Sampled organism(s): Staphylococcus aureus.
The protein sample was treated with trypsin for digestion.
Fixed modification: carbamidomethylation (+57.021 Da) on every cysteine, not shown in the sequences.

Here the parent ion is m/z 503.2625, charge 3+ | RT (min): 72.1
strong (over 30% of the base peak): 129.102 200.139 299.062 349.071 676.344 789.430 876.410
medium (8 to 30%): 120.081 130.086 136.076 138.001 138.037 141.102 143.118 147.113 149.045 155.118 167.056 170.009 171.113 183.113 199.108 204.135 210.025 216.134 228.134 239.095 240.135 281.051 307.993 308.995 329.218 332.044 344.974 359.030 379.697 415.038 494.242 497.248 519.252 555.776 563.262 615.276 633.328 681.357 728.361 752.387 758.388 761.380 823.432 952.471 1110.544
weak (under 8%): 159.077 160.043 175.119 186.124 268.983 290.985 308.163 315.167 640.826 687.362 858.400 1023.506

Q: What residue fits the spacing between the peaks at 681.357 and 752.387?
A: Taking the difference yields 71.030, in agreement with alanine (A), residue mass 71.037.

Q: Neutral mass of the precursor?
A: M = (m/z − 1.00728) × 3 = 1506.766 Da.

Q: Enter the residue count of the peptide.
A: A total of 14 residues.

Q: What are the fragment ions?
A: {"129.102": "y1-H2O", "200.139": "a2", "1110.544": "y10", "555.776": "y10²⁺", "823.432": "y7", "147.113": "y1", "228.134": "b2", "752.387": "y6", "952.471": "y8", "130.086": "y1-NH3", "136.076": "Imm-Y", "681.357": "y5", "640.826": "y12²⁺", "1023.506": "y9"}

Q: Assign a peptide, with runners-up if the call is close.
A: NIAVSAEAAQDYKK 0.99
Likely co-fragmented peptide: KDEIWEGK (2+, m/z 502.76): y2 204.135, y4 519.252, y6 761.380, b7 858.400, y7 876.410